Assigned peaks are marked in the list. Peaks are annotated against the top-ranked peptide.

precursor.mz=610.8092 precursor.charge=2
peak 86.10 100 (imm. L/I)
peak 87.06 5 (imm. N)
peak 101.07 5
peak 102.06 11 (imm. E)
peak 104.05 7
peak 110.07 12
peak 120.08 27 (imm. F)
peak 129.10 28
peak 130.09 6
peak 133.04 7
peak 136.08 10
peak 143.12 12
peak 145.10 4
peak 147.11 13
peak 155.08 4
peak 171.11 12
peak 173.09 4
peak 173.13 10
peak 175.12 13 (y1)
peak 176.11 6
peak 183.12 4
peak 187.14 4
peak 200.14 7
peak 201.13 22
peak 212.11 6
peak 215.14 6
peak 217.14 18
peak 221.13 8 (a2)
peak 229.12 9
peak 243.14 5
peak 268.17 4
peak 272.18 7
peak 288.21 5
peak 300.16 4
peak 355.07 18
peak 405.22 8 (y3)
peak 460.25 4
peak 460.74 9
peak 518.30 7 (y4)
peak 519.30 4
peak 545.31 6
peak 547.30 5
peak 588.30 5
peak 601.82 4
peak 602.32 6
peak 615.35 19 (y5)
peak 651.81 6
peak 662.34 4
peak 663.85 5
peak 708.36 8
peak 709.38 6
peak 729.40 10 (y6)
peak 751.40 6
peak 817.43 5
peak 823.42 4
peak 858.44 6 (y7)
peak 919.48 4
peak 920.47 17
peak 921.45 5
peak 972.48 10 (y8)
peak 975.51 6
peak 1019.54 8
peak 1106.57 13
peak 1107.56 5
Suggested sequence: FTNENPLETR (fairly high, 95%)
Modified residues: none | Explained intensity: 36% | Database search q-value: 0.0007 | From protein: Sodium/potassium-transporting ATPase subunit alpha-1 (ATP1A1, P05023) | Protein's organism: Homo sapiens | Observed mass: 1219.604 Da | Termini: one end was not made by the enzyme

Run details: Origin (species): Homo sapiens. The sample: strain: HK-2; material: cells. The protein sample was treated with trypsin for digestion. Acquisition details: instrument Q Exactive, fragmentation HCD.